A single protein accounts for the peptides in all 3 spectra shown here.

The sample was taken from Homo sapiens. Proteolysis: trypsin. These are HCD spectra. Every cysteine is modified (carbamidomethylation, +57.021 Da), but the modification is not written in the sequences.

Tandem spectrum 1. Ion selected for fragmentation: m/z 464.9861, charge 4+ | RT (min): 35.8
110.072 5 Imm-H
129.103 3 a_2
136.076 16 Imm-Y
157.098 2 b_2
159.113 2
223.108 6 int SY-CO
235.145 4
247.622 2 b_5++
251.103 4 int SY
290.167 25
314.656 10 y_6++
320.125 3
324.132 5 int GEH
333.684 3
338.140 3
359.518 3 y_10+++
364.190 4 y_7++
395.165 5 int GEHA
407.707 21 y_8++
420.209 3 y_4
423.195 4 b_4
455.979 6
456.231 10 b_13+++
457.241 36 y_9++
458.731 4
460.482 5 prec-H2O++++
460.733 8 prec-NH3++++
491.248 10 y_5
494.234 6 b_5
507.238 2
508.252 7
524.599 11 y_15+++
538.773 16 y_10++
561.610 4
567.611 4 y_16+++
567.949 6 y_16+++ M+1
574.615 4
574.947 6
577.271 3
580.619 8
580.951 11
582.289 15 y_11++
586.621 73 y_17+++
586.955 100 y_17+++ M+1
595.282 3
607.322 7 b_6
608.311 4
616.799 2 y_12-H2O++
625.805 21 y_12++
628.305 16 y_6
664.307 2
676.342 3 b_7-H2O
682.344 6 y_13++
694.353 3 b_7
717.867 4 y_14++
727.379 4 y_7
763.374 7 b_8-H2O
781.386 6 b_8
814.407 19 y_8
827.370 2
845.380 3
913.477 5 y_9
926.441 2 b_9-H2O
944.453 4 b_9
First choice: VGEHALSSYVSVHAESGK, probability 99%

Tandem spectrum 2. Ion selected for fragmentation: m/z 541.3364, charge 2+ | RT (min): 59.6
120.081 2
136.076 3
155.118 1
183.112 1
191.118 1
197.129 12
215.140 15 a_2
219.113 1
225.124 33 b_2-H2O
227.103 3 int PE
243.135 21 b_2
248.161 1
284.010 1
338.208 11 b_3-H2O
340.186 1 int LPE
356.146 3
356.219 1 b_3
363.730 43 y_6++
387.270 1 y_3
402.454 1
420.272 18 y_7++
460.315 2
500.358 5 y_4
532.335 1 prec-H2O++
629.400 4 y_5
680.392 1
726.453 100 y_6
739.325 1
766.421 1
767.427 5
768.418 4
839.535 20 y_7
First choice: [+42.0106]-SILPELVLR, probability 99%

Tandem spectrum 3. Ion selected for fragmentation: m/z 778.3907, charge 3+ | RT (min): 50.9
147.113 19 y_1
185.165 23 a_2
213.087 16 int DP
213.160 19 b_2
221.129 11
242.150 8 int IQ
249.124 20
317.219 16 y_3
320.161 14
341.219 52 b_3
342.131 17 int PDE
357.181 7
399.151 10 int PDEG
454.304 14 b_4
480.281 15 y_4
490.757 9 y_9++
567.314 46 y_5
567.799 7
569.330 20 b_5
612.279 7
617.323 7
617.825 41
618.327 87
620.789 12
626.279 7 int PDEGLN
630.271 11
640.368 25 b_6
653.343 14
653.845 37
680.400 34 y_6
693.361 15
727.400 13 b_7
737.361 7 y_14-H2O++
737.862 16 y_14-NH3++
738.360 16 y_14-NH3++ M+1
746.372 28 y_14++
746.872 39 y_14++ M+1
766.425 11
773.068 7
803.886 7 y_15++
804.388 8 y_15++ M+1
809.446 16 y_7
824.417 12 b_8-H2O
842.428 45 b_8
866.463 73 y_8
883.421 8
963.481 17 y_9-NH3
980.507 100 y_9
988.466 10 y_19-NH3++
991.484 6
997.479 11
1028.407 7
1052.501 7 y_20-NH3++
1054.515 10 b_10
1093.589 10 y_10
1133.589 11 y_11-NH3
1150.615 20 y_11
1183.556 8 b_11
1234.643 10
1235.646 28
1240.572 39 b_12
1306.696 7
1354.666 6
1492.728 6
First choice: VIQLN[+0.9840]ASDPDEGLNGEISYGIK, probability 99%

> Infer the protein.
Protocadherin alpha-12 (PCDHA12, Q9UN75).

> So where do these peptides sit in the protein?
SILPELVLR (189-197), VIQLNASDPDEGLNGEISYGIK (261-282), VGEHALSSYVSVHAESGK (499-516).

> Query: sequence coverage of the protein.
Covered residues: 49/941 (5%).